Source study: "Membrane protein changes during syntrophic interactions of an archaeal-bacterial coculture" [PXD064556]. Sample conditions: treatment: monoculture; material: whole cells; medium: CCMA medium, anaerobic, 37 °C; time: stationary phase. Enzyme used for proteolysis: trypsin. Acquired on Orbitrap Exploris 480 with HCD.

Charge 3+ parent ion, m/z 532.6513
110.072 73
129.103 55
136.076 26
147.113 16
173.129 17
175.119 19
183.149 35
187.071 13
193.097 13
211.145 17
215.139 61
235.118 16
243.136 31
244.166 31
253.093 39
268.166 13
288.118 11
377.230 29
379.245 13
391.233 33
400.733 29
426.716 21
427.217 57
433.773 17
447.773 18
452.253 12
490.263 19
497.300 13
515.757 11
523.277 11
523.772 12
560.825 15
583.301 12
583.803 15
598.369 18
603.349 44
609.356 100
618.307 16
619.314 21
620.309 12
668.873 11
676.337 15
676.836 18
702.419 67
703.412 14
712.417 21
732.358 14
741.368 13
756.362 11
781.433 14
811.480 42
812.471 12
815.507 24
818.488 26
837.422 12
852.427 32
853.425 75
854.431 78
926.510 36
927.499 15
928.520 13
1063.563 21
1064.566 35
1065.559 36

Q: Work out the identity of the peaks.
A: y1 +R 175.119, y4 +VSE 490.263, y5 +I 603.349, y6 +V 702.419, y7 +I 815.507, y10^2 +PAH 560.825, y11^2 +P 609.356, b3 +KIH 379.245, b7 781.433, b7^2 391.233, b8^2 +I 447.773, b9^2 +V 497.300, y12-18^2 668.873, Imm-H 110.072

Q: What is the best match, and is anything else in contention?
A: KIHPPAHIVIVSER
Estimated confidence: 0.99
Not ruled out: none in contention

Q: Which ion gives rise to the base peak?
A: Peak m/z 609.356 -> y11^2: the last 11 residues (PPAHIVIVSER), charge 2+.

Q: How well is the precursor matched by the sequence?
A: Using the theoretical m/z of 532.6509, one obtains an error of +0.8 ppm.

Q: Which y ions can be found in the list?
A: y1, y4, y5, y6, y7, y10 and y11.

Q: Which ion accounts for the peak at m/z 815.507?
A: The annotation at m/z 815.507 is y7, which stands for the last 7 residues (IVIVSER), charge 1+.